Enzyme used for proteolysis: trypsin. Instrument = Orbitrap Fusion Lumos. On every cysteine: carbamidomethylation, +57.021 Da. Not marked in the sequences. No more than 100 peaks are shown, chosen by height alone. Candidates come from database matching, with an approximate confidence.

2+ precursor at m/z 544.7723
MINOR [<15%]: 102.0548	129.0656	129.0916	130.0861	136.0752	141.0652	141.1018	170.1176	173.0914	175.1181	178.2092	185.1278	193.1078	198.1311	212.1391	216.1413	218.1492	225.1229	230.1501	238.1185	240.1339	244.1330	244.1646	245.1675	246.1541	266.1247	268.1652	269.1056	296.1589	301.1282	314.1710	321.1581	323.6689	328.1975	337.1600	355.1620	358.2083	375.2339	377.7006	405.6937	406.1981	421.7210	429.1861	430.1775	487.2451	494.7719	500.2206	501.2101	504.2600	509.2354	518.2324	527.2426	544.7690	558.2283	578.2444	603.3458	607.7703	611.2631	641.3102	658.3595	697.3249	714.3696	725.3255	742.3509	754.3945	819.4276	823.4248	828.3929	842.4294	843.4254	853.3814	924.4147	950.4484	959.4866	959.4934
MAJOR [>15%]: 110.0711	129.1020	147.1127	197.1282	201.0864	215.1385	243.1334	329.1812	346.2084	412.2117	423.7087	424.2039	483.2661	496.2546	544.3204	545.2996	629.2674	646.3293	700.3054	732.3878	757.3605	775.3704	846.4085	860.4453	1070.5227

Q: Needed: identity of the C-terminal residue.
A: Lysine, written K.

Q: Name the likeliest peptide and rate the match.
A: ELAEYHQAK - 0.99

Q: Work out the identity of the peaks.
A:
102.0548	a1
110.0711	immonium H
129.1020	y1-H2O
130.0861	y1-NH3
136.0752	immonium Y
147.1127	y1
173.0914	internal-AE-CO
185.1278	internal-LA
201.0864	internal-AE
215.1385	a2
216.1413	a2 13C
218.1492	y2
225.1229	b2-H2O
243.1334	b2
266.1247	internal-HQ
296.1589	b3-H2O
301.1282	internal-YH
314.1710	b3
323.6689	y5++
328.1975	y3-H2O
329.1812	y3-NH3
337.1600	internal-HQA
346.2084	y3
423.7087	y7++
429.1861	internal-YHQ
483.2661	y4
501.2101	internal-AEYH
544.7690	precursor++
558.2283	internal-EYHQ
646.3293	y5
725.3255	b6-H2O
757.3605	y6-H2O
775.3704	y6
828.3929	y7-H2O
846.4085	y7
853.3814	b7-H2O
924.4147	b8-H2O
959.4934	y8
Likely interfering peptide: TKQEVEISR (2+), giving y1 175.1181, b2 230.1501, b3 358.2083, y3 375.2339, y5 603.3458, y6 732.3878, y7 860.4453